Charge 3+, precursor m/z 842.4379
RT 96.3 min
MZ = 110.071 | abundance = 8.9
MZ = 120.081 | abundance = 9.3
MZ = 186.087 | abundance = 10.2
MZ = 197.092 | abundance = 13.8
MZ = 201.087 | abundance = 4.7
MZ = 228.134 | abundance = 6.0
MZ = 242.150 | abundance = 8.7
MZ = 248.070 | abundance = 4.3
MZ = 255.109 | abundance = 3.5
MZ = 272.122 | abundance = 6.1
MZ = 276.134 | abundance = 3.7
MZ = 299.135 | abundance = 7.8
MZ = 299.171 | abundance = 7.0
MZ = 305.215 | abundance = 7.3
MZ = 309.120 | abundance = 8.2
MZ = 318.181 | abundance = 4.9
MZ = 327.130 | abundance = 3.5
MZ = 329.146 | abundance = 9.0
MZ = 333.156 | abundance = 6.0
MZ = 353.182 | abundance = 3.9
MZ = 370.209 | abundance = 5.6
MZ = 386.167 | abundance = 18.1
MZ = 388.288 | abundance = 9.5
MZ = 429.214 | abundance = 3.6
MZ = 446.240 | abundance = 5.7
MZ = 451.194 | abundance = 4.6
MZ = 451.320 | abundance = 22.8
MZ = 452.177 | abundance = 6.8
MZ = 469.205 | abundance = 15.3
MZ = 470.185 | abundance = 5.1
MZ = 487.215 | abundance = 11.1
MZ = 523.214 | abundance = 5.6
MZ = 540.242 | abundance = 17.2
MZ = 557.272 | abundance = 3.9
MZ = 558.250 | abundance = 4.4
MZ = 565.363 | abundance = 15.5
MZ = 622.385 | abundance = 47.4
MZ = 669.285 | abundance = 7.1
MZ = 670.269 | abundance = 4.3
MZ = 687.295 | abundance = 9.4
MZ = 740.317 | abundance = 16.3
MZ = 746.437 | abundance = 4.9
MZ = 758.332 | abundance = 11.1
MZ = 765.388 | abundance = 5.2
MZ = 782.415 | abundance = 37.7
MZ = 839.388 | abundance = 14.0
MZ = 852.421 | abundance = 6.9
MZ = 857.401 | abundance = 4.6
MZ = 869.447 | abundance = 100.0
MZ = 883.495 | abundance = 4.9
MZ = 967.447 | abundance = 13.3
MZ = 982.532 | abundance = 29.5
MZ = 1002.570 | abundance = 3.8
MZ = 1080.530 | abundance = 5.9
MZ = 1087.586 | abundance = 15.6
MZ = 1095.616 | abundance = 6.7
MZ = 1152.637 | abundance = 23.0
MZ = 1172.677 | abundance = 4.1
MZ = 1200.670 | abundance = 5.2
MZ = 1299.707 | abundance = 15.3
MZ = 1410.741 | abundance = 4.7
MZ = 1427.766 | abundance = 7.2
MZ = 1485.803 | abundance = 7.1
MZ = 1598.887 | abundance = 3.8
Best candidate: (ac)-TANGTAEAVQIQFGLISC(cam)GNK(tmtpro)
Confidence in the match: 0.99
Lower-ranked matches: nothing close
Modified residues: acetylation on the N-terminus, carbamidomethylation on C18 and a TMTpro tag on K21
Molecular formula: C102[13C]7H178N28[15N]2O36S
Theoretical neutral mass: 2524.2916 Da
Bonds covered: 17 of 20
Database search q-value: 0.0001
Source protein: Fascin (Fscn1, P85845)
Protein's organism: Rattus norvegicus
Neutral mass: 2524.292 Da
Stretches of unproven order: T1-N3, Q10-I11
Interpreted peaks: 451.320 is y1, 565.363 is y2, 622.385 is y3, 782.415 is y4, 869.447 is y5, 982.532 is y6, 1095.616 is y7, 1152.637 is y8, 1299.707 is y9, 1427.766 is y10, 329.146 is b3, 386.167 is b4, 487.215 is b5, 558.250 is b6, 687.295 is b7, 758.332 is b8, 857.401 is b9, 765.388 is y4-NH3, 852.421 is y5-NH3, 1410.741 is y10-NH3, 197.092 is b2-H2O, 469.205 is b5-H2O, 470.185 is b5-NH3, 540.242 is b6-H2O, 669.285 is b7-H2O, 670.269 is b7-NH3, 740.317 is b8-H2O, 839.388 is b9-H2O, 967.447 is b10-H2O, 1080.530 is b11-H2O, 186.087 is internal AN, 201.087 is internal AE, 228.134 is internal VQ, 242.150 is internal QI, 248.070 is internal SC(cam), 272.122 is internal AEA, 276.134 is internal QF, 299.171 is internal AVQ, 318.181 is internal FGL, 333.156 is internal QFG, 370.209 is internal QIQ, 446.240 is internal IQFG, 120.081 is imm F, 305.215 is intact tag

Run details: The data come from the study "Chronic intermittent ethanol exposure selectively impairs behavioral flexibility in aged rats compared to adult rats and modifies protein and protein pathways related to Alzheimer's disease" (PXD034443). The biological material was derived from Rattus norvegicus. Conditions of this sample: material: hippocampus; time: aged (70 weeks old at start); tmt mix: ethanol gavage and water gavage rats; fraction: 3. The enzyme used for digestion was trypsin. The instrument used was Q Exactive HF.